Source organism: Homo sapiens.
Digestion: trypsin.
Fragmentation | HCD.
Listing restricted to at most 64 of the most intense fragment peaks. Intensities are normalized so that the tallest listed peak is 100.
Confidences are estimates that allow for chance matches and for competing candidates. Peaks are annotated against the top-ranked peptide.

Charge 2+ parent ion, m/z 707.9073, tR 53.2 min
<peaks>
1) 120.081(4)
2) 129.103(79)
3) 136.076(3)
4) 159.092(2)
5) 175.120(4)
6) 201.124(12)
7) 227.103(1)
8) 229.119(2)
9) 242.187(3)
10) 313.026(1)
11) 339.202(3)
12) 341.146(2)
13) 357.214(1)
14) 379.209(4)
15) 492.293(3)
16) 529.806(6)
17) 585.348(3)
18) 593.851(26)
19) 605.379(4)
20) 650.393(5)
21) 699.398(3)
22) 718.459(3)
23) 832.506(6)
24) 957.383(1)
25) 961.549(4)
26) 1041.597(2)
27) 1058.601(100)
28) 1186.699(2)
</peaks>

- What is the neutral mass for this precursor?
  With 1.00728 as the proton mass, (m/z − 1.00728) × 2 = 1413.800 Da.

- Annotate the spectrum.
  y1 (175.120), y3 (379.209), y4 (492.293), y5 (605.379), y6 (718.459), y7 (832.506), y8 (961.549), y9 (1058.601), y9^2 (529.806), y10 (1186.699), y10^2 (593.851), y11^2 (650.393), b2 (229.119), b3 (357.214), b3-H2O (339.202), a2 (201.124), prec-NH3^2 (699.398), int PE (227.103), int IK (242.187), int PEN (341.146), immonium F (120.081)

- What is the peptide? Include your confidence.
  1. DIKPENLLLGFR - high

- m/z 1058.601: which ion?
  The signal at m/z 1058.601 corresponds to y9, namely the last 9 residues (PENLLLGFR), charge 1+.

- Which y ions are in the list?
  y1, y3, y4, y5, y6, y7, y8, y9, y10 and y11.

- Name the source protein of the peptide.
  Aurora kinase C (AURKC, Q9UQB9), residues 166 to 177.

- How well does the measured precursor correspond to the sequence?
  The error is +1.4 ppm, given a calculated m/z of 707.9063.